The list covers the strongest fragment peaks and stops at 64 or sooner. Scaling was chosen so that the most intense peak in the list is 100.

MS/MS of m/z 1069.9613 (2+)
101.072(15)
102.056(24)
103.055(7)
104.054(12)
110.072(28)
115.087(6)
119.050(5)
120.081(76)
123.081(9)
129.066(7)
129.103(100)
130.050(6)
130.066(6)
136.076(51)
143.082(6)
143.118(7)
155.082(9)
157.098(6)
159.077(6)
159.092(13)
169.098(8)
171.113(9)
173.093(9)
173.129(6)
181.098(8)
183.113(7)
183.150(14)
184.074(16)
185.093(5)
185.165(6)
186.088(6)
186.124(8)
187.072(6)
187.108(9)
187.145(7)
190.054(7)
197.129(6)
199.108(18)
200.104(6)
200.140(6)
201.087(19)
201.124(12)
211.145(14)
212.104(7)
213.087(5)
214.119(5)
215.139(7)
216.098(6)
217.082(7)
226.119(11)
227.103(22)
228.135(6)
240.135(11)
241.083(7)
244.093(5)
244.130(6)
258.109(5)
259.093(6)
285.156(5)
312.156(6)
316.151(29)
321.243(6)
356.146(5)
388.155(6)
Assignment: not identified
Precursor neutral mass: 2137.908 Da

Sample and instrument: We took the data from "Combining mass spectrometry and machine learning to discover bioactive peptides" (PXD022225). Organism(s): Mus musculus. Peptidome map of seven metabolically active mouse tissues (liver, muscle, ileum, brain, pancreas, epididymal and subcutaneous fat) from four diabetes-research mouse groups: leptin receptor-deficient db/db versus db/+ on C57BL/KS, and C57BL/6J on low-fat versus high-fat diet, with 12 animals per group. The data were used to train a machine learning model that ranks candidate bioactive peptides, some of which were then tested for function. Sample details: material: brain; strain: C57BL/KS; genotype: Lepr db/+; health: lean control; time: age 15 weeks. Undigested sample; no protease applied. These are HCD spectra.